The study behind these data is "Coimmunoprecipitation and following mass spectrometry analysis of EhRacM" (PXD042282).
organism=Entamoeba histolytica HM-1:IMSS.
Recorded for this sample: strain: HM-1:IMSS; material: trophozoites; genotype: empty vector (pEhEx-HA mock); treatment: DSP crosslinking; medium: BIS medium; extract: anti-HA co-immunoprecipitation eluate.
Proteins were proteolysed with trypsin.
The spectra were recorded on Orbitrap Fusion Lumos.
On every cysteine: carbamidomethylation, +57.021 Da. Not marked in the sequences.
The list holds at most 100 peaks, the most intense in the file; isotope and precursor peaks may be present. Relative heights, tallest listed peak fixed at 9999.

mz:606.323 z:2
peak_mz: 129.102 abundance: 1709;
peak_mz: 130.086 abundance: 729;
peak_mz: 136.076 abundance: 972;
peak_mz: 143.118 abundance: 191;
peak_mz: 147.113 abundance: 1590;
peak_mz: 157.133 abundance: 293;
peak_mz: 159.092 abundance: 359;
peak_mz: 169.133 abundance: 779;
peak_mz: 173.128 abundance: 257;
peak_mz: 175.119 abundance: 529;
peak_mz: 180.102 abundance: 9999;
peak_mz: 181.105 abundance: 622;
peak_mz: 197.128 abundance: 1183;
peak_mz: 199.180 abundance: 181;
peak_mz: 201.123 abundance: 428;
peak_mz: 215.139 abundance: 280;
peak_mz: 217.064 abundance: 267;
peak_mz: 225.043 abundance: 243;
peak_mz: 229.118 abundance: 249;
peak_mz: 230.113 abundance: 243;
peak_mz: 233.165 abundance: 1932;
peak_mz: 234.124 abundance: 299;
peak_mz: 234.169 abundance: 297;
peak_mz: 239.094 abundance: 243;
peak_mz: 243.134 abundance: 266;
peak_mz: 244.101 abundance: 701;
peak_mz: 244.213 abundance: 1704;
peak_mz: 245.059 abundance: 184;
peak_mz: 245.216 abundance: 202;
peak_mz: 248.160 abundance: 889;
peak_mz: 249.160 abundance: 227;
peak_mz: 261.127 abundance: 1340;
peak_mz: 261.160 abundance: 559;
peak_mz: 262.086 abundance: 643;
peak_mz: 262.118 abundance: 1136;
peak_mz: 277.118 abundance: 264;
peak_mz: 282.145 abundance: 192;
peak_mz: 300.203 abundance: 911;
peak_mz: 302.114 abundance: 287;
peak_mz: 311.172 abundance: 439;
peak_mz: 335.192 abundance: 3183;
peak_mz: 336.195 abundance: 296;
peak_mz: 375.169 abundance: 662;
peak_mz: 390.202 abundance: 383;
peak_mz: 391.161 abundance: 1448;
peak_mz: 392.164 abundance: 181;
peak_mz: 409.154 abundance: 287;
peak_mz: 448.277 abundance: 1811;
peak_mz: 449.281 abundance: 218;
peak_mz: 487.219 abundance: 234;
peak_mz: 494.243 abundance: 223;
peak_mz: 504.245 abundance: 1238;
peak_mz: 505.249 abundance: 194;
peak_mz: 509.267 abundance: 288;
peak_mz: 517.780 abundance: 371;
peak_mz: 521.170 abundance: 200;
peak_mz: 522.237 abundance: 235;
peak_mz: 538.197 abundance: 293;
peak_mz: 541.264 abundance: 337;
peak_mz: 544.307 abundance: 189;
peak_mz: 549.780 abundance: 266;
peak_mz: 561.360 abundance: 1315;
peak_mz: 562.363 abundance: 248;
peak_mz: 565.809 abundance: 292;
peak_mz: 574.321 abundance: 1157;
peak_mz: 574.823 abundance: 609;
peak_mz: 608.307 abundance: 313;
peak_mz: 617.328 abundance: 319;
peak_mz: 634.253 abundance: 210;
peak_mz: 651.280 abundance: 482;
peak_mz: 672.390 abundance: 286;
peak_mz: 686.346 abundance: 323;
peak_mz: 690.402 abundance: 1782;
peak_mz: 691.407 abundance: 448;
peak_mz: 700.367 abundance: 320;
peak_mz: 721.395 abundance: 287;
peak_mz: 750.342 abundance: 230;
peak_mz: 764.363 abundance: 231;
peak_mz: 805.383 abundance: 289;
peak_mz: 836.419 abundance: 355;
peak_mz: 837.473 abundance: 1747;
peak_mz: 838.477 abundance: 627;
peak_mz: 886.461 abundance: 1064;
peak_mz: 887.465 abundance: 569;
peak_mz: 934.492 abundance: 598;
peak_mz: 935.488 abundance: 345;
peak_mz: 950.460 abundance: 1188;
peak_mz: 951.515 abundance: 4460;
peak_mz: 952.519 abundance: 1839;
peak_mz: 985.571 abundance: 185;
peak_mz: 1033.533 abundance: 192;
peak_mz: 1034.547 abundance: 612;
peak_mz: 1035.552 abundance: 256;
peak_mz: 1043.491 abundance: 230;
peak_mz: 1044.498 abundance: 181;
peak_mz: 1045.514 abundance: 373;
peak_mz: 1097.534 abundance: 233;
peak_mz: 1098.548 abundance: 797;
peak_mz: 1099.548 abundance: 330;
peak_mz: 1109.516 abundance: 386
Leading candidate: LM[Oxidation]NFEIISTK
Probability correct: 99%
PTMs: oxidation on M2 | Calculated monoisotopic mass: 1210.6268 Da | Cleavages seen: 9 of 9 | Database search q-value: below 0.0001 | Protein match: RNA recognition motif domain containing protein (EHI_026440, C4M5W4) | Order taken from the database: none
Fragment assignments: 147.113 (y1), 248.160 (y2), 335.192 (y3), 448.277 (y4), 561.360 (y5), 690.402 (y6), 837.473 (y7), 951.515 (y8), 1098.548 (y9), 549.780 (y9++), 261.127 (b2), 375.169 (b3), 522.237 (b4), 651.280 (b5), 764.363 (b6), 129.102 (y1-H2O), 130.086 (y1-NH3), 672.390 (y6-H2O), 934.492 (y8-NH3), 1034.547 (y9-CH4SO), 517.780 (y9-CH4SO++), 541.264 (y9-NH3++), 197.128 (b2-CH4SO), 311.172 (b3-CH4SO), 634.253 (b5-NH3), 700.367 (b6-CH4SO), 494.243 (a4), 574.321 (precursor-CH4SO++), 390.202 (int FEI), 391.161 (int NFE), 409.154 (int M[Oxidation]NF), 504.245 (int NFEI), 538.197 (int M[Oxidation]NFE), 336.195 (y3 13C), 392.164 (int NFE 13C), 449.281 (y4 13C), 505.249 (int NFEI 13C), 562.363 (y5 13C), 574.823 (precursor-CH4SO++ 13C), 691.407 (y6 13C), 838.477 (y7 13C), 935.488 (y8-NH3 13C), 952.519 (y8 13C), 1035.552 (y9-CH4SO 13C), 1099.548 (y9 13C)